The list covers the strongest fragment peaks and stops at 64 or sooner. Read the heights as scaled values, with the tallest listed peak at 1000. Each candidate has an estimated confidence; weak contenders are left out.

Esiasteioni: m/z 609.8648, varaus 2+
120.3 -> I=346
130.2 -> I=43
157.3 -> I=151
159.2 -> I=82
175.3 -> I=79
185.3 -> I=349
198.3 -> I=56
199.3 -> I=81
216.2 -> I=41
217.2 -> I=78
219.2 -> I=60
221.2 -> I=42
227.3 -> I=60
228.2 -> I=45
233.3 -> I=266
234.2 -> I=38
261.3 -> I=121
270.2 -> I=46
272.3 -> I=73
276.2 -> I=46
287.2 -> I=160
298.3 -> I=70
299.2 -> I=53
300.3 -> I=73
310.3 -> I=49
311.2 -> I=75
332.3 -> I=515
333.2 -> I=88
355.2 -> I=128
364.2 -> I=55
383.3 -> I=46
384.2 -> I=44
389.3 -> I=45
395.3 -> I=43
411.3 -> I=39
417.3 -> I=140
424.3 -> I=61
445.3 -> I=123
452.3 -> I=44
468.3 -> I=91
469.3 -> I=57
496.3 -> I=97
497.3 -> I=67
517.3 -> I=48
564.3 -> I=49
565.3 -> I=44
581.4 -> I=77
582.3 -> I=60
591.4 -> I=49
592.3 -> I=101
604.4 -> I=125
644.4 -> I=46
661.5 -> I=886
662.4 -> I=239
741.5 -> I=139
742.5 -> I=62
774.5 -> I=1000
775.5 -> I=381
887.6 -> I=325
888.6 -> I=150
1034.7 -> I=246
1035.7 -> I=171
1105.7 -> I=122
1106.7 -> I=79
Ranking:
- IAFIIGSQLTR 0.99
Modifications: none
Elemental formula: C56H95N15O15
Monoisotopic mass: 1217.7132 Da
Error: +1.5 ppm
Share of listed intensity explained: 65%
Bonds covered: 10 of 10
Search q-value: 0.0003
Source protein: Long-chain-fatty acid-CoA ligase protein, putative (Tb11.02.2070, Q385W8)
Species: Trypanosoma brucei
Peak labels:
- y1, 175.3
- y2, 276.2
- y3, 389.3
- y4, 517.3
- y5, 604.4
- y6, 661.5
- y7, 774.5
- y8, 887.6
- y9, 1034.7
- y10, 1105.7
- b2, 185.3
- b3, 332.3
- b4, 445.3
- y6-NH3, 644.4
- a2, 157.3
- a4, 417.3
- imm(F), 120.3
- y6 isotope, 662.4
- y7 isotope, 775.5
- y8 isotope, 888.6
- y9 isotope, 1035.7
- y10 isotope, 1106.7

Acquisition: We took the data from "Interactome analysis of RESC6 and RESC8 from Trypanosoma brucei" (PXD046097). Source organism: Trypanosoma brucei. Biotin labelling (100 µM, 20 min), mitochondrial isolation, streptavidin bead pulldown, SDS-aided on-bead precipitation and trypsin digestion; nano-LC on a 65 cm CSH C18 column, Orbitrap Fusion Lumos, DDA with HCD and ion trap MS2. The sample: strain: procyclic form 29-13; material: mitochondrial extract; extract: streptavidin pulldown of biotinylated proteins; genotype: RESC6-TurboID, RESC14 RNAi. Proteolysis was carried out with trypsin. MS2 spectra: HCD, acquired on Orbitrap Fusion Lumos. MS2 resolution: low (0.5 m/z tolerance).